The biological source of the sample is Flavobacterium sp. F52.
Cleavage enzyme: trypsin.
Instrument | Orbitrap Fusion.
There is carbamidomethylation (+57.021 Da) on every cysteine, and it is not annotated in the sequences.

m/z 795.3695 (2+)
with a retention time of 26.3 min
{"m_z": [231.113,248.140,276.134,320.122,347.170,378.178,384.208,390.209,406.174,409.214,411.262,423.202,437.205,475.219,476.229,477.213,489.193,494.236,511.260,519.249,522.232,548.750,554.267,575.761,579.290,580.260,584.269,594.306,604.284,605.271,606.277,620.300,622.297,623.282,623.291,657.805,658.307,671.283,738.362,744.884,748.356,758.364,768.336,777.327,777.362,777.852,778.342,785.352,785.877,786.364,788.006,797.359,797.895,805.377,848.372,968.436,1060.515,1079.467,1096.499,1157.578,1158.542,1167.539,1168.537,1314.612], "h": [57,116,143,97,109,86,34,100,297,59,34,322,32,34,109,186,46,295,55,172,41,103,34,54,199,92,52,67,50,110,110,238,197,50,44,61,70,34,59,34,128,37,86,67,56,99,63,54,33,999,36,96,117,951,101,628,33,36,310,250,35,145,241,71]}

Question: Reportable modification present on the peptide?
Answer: No, none.

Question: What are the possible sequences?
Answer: QFFAQYGQTEASGR
Est. probability: 0.99

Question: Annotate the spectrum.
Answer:
786.364: parent-18(2+)
805.377: y8
968.436: y9
423.202: b3
1096.499: y10
406.174: b3-17
494.236: b4
620.300: y6
622.297: b5
477.213: b4-17
519.249: y5
1167.539: y11
276.134: b2
748.356: y7
248.140: a2
605.271: b5-17
347.170: internal FAQ
476.229: b4-18
548.750: y10(2+)
390.209: y4
768.336: b6-17
1314.612: y12
658.307: y12(2+) 13C
594.306: a5
657.805: y12(2+)
575.761: y11-17(2+)
785.352: b6
584.269: y11(2+)
604.284: b5-18
1079.467: y10-17

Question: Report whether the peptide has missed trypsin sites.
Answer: It has none.